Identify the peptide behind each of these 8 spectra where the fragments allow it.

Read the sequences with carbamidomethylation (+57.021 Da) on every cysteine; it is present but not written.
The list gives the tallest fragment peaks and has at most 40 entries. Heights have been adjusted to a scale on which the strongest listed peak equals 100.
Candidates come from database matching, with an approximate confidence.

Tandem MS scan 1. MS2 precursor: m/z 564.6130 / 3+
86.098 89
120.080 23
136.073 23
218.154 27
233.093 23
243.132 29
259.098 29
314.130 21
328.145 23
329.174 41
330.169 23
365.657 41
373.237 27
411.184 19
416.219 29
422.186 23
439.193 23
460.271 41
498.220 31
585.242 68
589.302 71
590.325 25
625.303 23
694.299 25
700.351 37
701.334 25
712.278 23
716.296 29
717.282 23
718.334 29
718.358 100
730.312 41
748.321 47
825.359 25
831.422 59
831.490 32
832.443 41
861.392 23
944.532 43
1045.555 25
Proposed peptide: MTSTPETLLEEIEAK (prob. 90%)
Modifications: none; Calculated monoisotopic mass: 1690.8335 Da; Mass error: -9.7 ppm; Order taken from the database: M1-T2, S3-E6, I12-E13, A14-K15
Labelled peaks: 86.098 -> imm. L/I; 218.154 -> y2; 233.093 -> b2; 328.145 -> int(TPE); 329.174 -> y3-H2O; 330.169 -> y3-NH3; 416.219 -> y7++; 460.271 -> y4; 700.351 -> y6-H2O; 701.334 -> y6-NH3; 718.358 -> y6; 730.312 -> b7-H2O; 748.321 -> b7; 861.392 -> b8; 944.532 -> y8; 1045.555 -> y9

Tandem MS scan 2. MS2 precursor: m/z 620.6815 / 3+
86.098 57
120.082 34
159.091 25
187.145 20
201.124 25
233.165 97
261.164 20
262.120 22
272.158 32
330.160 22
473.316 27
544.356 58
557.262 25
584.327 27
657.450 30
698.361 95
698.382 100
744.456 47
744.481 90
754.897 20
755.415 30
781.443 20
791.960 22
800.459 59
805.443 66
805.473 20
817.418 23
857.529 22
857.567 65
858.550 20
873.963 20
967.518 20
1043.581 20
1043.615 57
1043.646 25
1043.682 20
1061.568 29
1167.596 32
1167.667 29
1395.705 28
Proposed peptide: IFNTNNLWISLAAVKR (prob. 90%)
Modifications: none; Calculated monoisotopic mass: 1859.0418 Da; Mass error: -10.2 ppm; Order taken from the database: I1-F2, N3-L7, A13-R16
Labelled peaks: 86.098 -> imm. L/I; 120.082 -> imm. F; 159.091 -> imm. W; 201.124 -> int(IS); 233.165 -> a2; 261.164 -> b2; 262.120 -> int(FN); 473.316 -> y4; 544.356 -> y5; 657.450 -> y6; 744.481 -> y7; 791.960 -> y14-NH3++; 800.459 -> y14++; 817.418 -> b7; 857.567 -> y8; 1043.646 -> y9

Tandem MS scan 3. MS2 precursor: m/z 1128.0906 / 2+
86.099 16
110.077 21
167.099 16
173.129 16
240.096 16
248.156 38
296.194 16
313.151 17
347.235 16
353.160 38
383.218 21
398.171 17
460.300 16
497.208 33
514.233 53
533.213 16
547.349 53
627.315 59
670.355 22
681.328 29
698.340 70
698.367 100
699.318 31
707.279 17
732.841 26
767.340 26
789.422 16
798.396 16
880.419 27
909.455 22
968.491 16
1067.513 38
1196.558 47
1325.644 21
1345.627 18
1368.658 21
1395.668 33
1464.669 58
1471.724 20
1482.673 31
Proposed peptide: RNQDLAPNSAEQASILSLVTK (prob. 99%)
Modifications: none; Calculated monoisotopic mass: 2254.1917 Da; Mass error: -11.1 ppm; Order taken from the database: R1-D4, P7-N8, S9-A10, Q12-A13, S17-L18, T20-K21
Labelled peaks: 86.099 -> imm. L/I; 248.156 -> y2; 347.235 -> y3; 497.208 -> b4-NH3; 514.233 -> b4; 547.349 -> y5; 627.315 -> b5; 681.328 -> b6-NH3; 698.340 -> b13++; 698.367 -> b6; 732.841 -> b14-H2O++; 798.396 -> b15++; 909.455 -> b8; 1067.513 -> b10; 1196.558 -> b11; 1395.668 -> b13; 1464.669 -> b14-H2O; 1482.673 -> b14

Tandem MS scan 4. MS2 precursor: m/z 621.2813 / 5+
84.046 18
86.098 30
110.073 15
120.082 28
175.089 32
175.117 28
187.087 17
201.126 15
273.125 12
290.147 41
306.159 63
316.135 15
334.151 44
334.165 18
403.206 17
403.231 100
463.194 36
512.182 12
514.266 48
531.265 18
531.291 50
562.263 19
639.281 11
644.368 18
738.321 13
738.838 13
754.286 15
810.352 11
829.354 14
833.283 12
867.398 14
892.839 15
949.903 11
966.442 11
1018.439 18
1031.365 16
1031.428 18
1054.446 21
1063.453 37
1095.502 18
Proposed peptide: FWEVISDEHGIDPTGTYHGDSDLQLDR (prob. 90%)
Modifications: none; Calculated monoisotopic mass: 3101.4003 Da; Mass error: -9.7 ppm; Order taken from the database: F1-W2, I5-T14, G15-D22
Labelled peaks: 86.098 -> imm. L/I; 110.073 -> imm. H; 120.082 -> imm. F; 175.117 -> y1; 290.147 -> y2; 306.159 -> a2; 334.151 -> b2; 403.231 -> y3; 463.194 -> b3; 514.266 -> y4-NH3; 531.291 -> y4; 562.263 -> b4; 644.368 -> y5; 738.838 -> y13++

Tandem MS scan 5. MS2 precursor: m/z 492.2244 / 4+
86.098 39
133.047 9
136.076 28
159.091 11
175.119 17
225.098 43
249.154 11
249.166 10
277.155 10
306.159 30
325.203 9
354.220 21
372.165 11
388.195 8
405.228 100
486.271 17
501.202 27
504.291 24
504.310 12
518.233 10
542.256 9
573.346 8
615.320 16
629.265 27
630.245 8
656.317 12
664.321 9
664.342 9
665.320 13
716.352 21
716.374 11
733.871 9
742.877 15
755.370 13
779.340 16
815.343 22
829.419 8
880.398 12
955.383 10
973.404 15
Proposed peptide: SHFEQWGTLTDCVVMR (prob. 99%)
Modifications: only the fixed ones; Calculated monoisotopic mass: 1964.8873 Da; Mass error: -9.6 ppm; Order taken from the database: S1-H2, G7-T8
Labelled peaks: 86.098 -> imm. L/I; 159.091 -> imm. W; 175.119 -> y1; 225.098 -> b2; 306.159 -> y2; 372.165 -> b3; 388.195 -> y3-NH3; 405.228 -> y3; 501.202 -> b4; 504.291 -> y4; 629.265 -> b5; 664.321 -> y5; 779.340 -> y6; 815.343 -> b6; 880.398 -> y7; 973.404 -> b8

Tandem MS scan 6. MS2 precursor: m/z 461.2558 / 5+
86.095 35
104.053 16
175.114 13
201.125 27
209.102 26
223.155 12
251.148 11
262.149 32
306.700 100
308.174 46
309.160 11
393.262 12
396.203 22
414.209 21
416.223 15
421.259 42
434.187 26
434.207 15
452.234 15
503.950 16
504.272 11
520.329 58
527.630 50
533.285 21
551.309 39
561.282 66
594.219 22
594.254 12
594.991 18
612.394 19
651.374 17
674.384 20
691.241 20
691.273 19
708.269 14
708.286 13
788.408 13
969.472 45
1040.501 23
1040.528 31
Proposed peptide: AHVIVMAATNRPNSIDPALRR (prob. 90%)
Modifications: none; Calculated monoisotopic mass: 2301.2488 Da; Mass error: -2.7 ppm; Order taken from the database: A1-H2, T9-D16, P17-R21
Labelled peaks: 86.095 -> imm. L/I; 104.053 -> imm. M; 201.125 -> int(SI); 209.102 -> b2; 306.700 -> y5++; 308.174 -> b3; 393.262 -> a4; 421.259 -> b4; 503.950 -> y13+++; 520.329 -> b5; 527.630 -> y14+++; 551.309 -> y15+++; 594.991 -> y16+++; 612.394 -> y5; 651.374 -> b6

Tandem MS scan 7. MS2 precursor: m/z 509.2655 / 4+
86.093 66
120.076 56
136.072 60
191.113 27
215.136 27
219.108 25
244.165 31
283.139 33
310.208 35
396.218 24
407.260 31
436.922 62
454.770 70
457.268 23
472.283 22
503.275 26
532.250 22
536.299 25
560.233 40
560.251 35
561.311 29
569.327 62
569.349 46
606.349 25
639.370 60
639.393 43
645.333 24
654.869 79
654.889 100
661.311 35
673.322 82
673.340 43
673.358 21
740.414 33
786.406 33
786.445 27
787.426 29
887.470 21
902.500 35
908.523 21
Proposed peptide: LTIEFTEEYPNKPPTVR (prob. 90%)
Modifications: none; Calculated monoisotopic mass: 2033.0470 Da; Mass error: -6.9 ppm; Order taken from the database: L1-T2, I3-E4, F5-E8, P10-K12, P14-R17
Labelled peaks: 215.136 -> b2; 310.208 -> b3-H2O; 454.770 -> y8++; 457.268 -> b4; 472.283 -> y4; 536.299 -> y9++; 569.349 -> y5; 908.523 -> y8

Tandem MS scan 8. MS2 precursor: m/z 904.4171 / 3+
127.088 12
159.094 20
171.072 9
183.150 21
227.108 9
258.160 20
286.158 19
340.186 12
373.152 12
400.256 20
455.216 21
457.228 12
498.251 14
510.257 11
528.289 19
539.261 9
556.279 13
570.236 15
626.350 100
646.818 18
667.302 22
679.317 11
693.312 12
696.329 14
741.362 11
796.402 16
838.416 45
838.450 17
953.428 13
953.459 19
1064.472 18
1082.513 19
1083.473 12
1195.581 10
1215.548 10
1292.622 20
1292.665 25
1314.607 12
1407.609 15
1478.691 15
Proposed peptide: IM[+15.9949]LQATGETITEDDIEELMKDGDK (prob. 55%); IQKVDVYDEGSYTCSVQTQHEPK (prob. 10%); something else (prob. 35%)
Labelled peaks (best match): 556.279 -> b5-NH3; 646.818 -> y11++; 693.312 -> y6; 1292.622 -> y11; 1407.609 -> y12

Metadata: Organism of origin: Homo sapiens. One-shot shotgun proteome profiling of a human induced pluripotent stem cell line without prefractionation, using a long monolithic silica C18 capillary column and a long gradient. Measurements were made in triplicate to build a customised protein database. Tryptic digest of 4 µg cell lysate injected directly onto a 2 m, 100 µm i.d. monolithic silica C18 capillary column; 8 h gradient at 500 nL/min; TripleTOF 5600. Protein cleavage by trypsin. Spectrometer: TripleTOF 5600.